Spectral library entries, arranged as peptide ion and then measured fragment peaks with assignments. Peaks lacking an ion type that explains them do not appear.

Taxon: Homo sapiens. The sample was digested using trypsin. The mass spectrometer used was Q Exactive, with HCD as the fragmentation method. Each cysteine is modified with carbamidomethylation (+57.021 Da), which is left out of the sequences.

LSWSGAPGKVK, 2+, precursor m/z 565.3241
129.102 [95] (y1-H2O)
130.086 [23] (y1-NH3)
147.113 [29] (y1)
159.091 [100] (imm(W))
173.128 [23] (a2)
201.123 [20] (b2)
283.176 [28] (int(PGK))
456.751 [16] (y9-NH3++)
528.350 [45] (y5)
656.409 [36] (y7)
743.440 [67] (y8)
929.520 [16] (y9)
Conf.: 99%

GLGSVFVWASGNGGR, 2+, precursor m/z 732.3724
120.081 [60] (imm(F))
143.118 [28] (a2)
159.091 [19] (imm(W))
171.113 [21] (b2)
175.119 [22] (y1)
297.156 [14] (b4-H2O)
547.257 [29] (y6)
618.294 [44] (y7)
804.374 [100] (y8)
903.443 [46] (y9)
1050.508 [68] (y10)
Conf.: 99%